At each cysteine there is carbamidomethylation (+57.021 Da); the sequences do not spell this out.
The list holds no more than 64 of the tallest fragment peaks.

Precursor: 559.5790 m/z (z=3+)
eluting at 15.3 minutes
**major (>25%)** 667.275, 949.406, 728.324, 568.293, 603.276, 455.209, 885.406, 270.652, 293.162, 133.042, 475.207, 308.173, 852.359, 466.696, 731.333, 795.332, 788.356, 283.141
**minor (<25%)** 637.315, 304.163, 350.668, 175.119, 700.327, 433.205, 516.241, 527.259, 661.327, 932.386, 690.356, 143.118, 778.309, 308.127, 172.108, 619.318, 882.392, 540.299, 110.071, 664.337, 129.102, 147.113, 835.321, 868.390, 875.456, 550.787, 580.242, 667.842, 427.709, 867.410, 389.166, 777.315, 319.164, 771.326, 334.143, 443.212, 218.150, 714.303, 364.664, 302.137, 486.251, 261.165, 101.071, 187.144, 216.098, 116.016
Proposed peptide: AVHM[+15.9949]ICPGQSM[+15.9949]EER
Confidence: almost certain
Chemical formula: C66H109N21O24S3; Monoisotopic mass: 1675.7116 Da; Precursor mass error: +2.1 ppm; Protein's organism: Toxoplasma gondii; Neutral mass: 1675.715 Da
Fragment ions: y5 (667.275), y8 (949.406), b6 (728.324), b5 (568.293), y5-CH4SO (603.276), b4 (455.209), y8-CH4SO (885.406), immonium C(cam) (133.042), y8 2+ (475.207), b3 (308.173), y7 (852.359), y8-NH3 2+ (466.696), y6-CH4SO (731.333), y6 (795.332), y7-CH4SO (788.356), PGQ internal (283.141), y2 (304.163), y1 (175.119), a6 (700.327), y3 (433.205), y4-CH4SO (516.241), y8-NH3 (932.386), a2 (143.118), y6-NH3 (778.309), b8 (882.392), a5 (540.299), immonium H (110.071), y7-NH3 (835.321), y4 (580.242), y6-H2O 2+ (389.166), y6-H2O (777.315), y5 2+ (334.143), b6 2+ (364.664), immonium Q (101.071), QS internal (216.098)

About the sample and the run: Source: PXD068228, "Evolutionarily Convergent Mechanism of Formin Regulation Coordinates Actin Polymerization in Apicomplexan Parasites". Sample: Toxoplasma gondii ME49. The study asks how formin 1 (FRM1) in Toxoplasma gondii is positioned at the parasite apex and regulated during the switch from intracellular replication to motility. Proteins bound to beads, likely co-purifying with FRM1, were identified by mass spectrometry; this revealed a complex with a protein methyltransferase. Sample details: strain: ME49; extract: in-gel tryptic digest. The protein sample was treated with trypsin for digestion. Mass spectrometer used: Orbitrap Eclipse.